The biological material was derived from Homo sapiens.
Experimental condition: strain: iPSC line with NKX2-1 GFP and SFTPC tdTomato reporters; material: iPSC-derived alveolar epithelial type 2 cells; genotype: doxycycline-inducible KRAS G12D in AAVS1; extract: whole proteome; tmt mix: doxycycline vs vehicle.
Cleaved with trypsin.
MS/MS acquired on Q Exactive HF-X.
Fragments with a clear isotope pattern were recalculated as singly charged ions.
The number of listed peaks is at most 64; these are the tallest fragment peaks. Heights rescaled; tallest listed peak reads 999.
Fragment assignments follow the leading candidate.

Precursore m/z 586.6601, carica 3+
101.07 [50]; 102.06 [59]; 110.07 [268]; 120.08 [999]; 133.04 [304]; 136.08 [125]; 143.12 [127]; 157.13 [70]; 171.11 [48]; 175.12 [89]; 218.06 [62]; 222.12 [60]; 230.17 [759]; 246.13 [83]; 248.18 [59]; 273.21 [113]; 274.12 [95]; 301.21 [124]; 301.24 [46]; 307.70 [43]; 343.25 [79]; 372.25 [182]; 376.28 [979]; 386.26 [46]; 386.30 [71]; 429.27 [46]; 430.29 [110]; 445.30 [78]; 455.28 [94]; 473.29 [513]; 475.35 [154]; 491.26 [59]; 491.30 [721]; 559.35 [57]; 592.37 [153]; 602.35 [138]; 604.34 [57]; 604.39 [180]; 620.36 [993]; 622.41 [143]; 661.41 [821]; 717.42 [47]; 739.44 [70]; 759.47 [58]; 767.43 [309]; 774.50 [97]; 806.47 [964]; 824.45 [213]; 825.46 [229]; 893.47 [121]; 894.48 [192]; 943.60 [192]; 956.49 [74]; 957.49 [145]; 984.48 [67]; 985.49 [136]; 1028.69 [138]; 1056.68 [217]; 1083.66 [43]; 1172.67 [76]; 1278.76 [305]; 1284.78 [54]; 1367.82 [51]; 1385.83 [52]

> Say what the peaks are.
120.08 (Imm-F), 133.04 (Imm-C(cam)), 143.12 (internal IG-28), 171.11 (internal IG), 218.06 (internal GC(cam)), 230.17 (intact tag), 273.21 (a1), 301.21 (b1), 372.25 (b2), 376.28 (y1), 445.30 (a3), 455.28 (b3-18), 473.29 (b3), 491.30 (y2), 592.37 (a4), 602.35 (b4-18), 604.39 (y3), 620.36 (b4), 661.41 (y4), 739.44 (a5), 767.43 (b5), 774.50 (y5), 824.45 (b6), 956.49 (a7), 984.48 (b7)

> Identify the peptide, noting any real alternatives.
(tmt)-AATFFGC(cam)IGIDK(tmt)
Reliability: almost certain, 99%